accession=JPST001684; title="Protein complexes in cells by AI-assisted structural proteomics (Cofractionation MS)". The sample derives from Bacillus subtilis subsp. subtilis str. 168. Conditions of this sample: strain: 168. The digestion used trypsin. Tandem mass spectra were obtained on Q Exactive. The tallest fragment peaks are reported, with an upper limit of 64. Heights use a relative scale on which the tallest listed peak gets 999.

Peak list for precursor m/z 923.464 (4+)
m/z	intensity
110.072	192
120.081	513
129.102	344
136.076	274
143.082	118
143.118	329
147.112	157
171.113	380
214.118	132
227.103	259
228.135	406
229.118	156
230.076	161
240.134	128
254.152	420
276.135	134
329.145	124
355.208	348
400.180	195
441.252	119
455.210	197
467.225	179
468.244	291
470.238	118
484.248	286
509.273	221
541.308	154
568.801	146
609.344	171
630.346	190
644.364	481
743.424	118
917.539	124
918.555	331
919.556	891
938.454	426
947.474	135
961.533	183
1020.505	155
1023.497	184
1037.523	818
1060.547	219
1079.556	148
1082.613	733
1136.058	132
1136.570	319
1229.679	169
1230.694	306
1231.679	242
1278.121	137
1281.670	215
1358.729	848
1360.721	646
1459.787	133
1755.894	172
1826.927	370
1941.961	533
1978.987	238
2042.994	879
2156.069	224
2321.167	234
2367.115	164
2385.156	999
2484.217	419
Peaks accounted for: no ion series assigned
Ranked matches: unknown